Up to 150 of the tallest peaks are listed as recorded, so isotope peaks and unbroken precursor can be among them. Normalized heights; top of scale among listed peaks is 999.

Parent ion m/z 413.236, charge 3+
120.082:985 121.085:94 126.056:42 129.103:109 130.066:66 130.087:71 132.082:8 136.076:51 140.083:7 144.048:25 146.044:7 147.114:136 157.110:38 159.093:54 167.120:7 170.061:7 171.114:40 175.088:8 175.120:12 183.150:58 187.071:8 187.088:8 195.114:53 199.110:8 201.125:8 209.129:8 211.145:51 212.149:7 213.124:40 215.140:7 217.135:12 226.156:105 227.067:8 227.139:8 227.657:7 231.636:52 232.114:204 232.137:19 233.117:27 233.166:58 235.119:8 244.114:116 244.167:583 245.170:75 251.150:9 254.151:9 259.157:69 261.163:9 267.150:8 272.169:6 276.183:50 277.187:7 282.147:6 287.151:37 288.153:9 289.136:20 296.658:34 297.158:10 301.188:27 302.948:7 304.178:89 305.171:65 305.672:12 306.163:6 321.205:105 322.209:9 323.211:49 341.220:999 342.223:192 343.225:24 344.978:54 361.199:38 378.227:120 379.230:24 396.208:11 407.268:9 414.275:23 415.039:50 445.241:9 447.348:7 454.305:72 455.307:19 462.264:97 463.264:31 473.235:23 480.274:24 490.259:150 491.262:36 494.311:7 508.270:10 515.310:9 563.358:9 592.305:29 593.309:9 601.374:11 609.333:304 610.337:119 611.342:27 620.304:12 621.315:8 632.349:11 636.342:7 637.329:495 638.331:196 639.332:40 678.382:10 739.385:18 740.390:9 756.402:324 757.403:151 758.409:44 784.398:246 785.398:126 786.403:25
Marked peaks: 147.114 [y1 +K]; 244.167 [y2 +P]; 341.220 [y3 +P]; 171.114 [y3^2]; 454.305 [y4 +I]; 227.657 [y4^2]; 601.374 [y5 +F]; 301.188 [y5^2]; 304.178 [b2 +RF]; 490.259 [b3 +W]; 637.329 [b4 +F]; 784.398 [b5 +F]; 129.103 [y1-H2O]; 130.087 [y1-NH3]; 226.156 [y2-H2O]; 227.139 [y2-NH3]; 323.211 [y3-H2O]; 287.151 [b2-NH3]; 473.235 [b3-NH3]; 620.304 [b4-NH3]; 276.183 [a2]; 462.264 [a3]; 609.333 [a4]; 756.402 [a5]; 167.120 [int(PP-CO)]; 183.150 [int(IP-CO)]; 195.114 [int(PP)]; 211.145 [int(IP)]; 233.166 [int(FI-CO)]; 261.163 [int(FI)]; 120.082 [immonium F]; 159.093 [immonium W]; 121.085 [immonium F+i]; 212.149 [int(IP)+i]; 245.170 [y2+i]; 277.187 [a2+i]; 288.153 [b2-NH3+i]; 342.223 [y3+i]; 343.225 [y3+2i]; 455.307 [y4+i]; 463.264 [a3+i]; 491.262 [b3+i]; 610.337 [a4+i]; 611.342 [a4+2i]; 638.331 [b4+i]; 639.332 [b4+2i]; 757.403 [a5+i]; 758.409 [a5+2i]; 785.398 [b5+i]; 786.403 [b5+2i]
Match: RFWFFIPPK, firm, 99%
Mods: none
Theoretical neutral mass: 1236.6808 Da
Explained intensity: 79%
Cleavages seen: 7 of 8
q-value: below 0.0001
Protein: Fe(3+)-Zn(2+) purple acid phosphatase 12 (PAP12, Q38924)
Residues: 146-154
Taxon: Arabidopsis thaliana
Residues whose order the peaks leave open: R1-F2

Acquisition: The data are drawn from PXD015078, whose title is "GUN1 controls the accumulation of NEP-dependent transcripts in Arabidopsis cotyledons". The sample was taken from Arabidopsis thaliana. Sample details: strain: Col-0; genotype: wild type; material: seedlings (cotyledons); treatment: lincomycin; time: 6 days after sowing; extract: soluble protein fraction. Proteolysis: trypsin. The instrument in this experiment was Q Exactive.